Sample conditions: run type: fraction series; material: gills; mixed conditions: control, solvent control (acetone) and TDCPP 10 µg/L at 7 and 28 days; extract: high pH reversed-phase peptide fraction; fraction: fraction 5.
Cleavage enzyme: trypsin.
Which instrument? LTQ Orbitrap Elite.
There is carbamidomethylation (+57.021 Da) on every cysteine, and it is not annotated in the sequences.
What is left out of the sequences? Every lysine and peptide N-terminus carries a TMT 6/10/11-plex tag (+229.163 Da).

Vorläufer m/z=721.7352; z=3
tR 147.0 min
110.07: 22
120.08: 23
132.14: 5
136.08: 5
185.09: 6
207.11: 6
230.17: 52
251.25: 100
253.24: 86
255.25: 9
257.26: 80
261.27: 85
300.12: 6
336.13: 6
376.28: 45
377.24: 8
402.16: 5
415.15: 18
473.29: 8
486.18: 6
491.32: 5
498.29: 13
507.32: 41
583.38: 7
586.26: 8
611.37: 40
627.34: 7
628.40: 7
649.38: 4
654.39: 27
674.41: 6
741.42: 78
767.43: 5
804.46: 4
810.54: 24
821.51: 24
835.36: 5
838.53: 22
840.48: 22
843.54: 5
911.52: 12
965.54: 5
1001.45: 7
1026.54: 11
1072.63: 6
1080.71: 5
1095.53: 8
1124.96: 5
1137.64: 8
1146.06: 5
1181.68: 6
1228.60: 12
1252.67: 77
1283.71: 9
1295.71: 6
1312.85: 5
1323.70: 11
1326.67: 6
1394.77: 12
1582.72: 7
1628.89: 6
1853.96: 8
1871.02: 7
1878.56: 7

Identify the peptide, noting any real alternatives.
ERLPLPSDDAVSFMK
Match confidence: high, 99%

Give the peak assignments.
  120.08 Imm-F
  230.17 tag ion
  300.12 int(PSD)
  376.28 y_1
  415.15 int(PSDD)
  486.18 int(PSDDA)
  498.29 b_2-NH3
  507.32 y_2
  611.37 b_3-NH3
  628.40 b_3
  654.39 y_3
  741.42 y_4
  810.54 a_5
  821.51 b_5-NH3
  838.53 b_5
  840.48 y_5
  911.52 y_6
  1026.54 y_7
  1137.64 b_8
  1228.60 y_9
  1252.67 b_9
  1295.71 a_10
  1323.70 b_10